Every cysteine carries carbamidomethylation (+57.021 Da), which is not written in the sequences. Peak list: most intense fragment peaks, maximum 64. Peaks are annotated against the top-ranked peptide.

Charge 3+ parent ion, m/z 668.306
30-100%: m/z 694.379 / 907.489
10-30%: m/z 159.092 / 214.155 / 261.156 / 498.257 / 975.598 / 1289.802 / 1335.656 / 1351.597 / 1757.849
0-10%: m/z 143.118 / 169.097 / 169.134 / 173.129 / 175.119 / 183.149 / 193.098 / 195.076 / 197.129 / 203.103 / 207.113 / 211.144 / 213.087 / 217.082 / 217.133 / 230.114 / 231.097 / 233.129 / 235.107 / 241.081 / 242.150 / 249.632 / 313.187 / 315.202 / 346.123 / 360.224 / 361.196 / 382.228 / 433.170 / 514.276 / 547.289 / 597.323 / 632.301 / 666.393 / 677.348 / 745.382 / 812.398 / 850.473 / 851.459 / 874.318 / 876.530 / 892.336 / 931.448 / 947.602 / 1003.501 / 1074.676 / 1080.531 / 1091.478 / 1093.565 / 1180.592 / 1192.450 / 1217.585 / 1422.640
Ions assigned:
- y1 +R, 175.119
- y2 +W, 361.196
- y3 +H, 498.257
- y3^2, 249.632
- y4 +V, 597.323
- y5 +P, 694.379
- y7 +GV, 850.473
- y8 +G, 907.489
- y9 +W, 1093.565
- y9^2, 547.289
- y10 +S, 1180.592
- y5-NH3, 677.348
- b2-NH3, 241.081
- b8-H2O, 892.336
- b11-H2O, 1192.450
- a2, 230.114
- internal VP-CO, 169.134
- internal VP, 197.129
- internal SE, 217.082
- internal SEE, 346.123
- Imm-W, 159.092
Proposed peptide: QEGYSEESWGGVPVHWR
Assignment confidence: high
Chemical formula: C90H123N25O28
Monoisotopic mass: 2001.8969 Da
Intensity explained: 46%
Precursor neutral mass: 2001.896 Da
Termini: one end was not made by the enzyme
Order not shown by the fragments: Q1-E7, G11-V12

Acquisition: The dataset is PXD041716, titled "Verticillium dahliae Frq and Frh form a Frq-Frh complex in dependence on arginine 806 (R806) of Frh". Sample: Verticillium dahliae JR2. Conditions of this sample: strain: JR2; material: mycelium; medium: simulated xylem medium; time: 2 days; extract: GFP pull-down eluate. Protein cleavage by trypsin. The experiment used Q Exactive HF as its mass spectrometer. Where isotope peaks gave a fragment's charge, it was converted to its singly charged m/z.